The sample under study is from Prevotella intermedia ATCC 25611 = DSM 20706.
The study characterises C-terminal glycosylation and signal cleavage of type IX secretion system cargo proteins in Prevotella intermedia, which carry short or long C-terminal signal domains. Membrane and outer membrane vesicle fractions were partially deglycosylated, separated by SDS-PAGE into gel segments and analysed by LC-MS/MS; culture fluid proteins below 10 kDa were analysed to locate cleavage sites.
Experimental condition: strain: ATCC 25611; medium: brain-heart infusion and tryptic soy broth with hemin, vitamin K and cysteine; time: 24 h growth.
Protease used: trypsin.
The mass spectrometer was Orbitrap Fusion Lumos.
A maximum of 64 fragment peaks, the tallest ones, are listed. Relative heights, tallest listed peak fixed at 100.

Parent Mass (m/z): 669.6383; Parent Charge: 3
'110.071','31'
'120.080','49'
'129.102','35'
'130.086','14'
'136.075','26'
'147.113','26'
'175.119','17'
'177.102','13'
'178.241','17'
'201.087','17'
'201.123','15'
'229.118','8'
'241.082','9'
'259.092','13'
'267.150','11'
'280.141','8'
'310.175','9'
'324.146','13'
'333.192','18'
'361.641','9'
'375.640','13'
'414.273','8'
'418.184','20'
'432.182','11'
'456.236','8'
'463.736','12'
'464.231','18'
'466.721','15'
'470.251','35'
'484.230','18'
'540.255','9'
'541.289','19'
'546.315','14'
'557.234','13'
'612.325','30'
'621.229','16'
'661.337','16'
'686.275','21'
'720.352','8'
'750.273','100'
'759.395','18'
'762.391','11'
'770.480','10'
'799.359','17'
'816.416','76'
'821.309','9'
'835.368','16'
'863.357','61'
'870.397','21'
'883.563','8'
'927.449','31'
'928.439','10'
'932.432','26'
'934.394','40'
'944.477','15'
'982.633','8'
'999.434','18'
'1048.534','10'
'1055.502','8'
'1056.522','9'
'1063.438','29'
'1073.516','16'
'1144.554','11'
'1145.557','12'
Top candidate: SDRM[Oxidation]DEIAEQGFAAHWK
Conf.: secure
Matched intensity: 69%
Backbone bonds with an ion: 12 of 16
Order not fixed by the main ion series: S1-D5
Ion assignments: b6 750.273, y7 816.416, b7 863.357, F immonium 120.080, b8 934.394, y1-H2O 129.102, y3 470.251, H immonium 110.071, y8-NH3 927.449, y5 612.325, b9 1063.438, y1 147.113, b6-CH4SO 686.275, b8-CH4SO 870.397, y4 541.289, y2 333.192, y6 759.395, y8-NH3^2+ 464.231, b9-CH4SO 999.434, internal-AE 201.087, b7-CH4SO 799.359, b5 621.229, y9 1073.516, y8 944.477, y1-NH3 130.086, b6^2+ 375.640, b5-CH4SO 557.234, internal-HW 324.146, y10 M+1 1145.557, b7^2+ 432.182, y10 1144.554, y9-H2O 1055.502, internal-AAH 280.141
Probable second peptide in the scan: EVEVIKEVPAVK/2 at m/z 670.39, with b2 229.118, y4 414.273, y7 770.480, y8 883.563, y9 982.633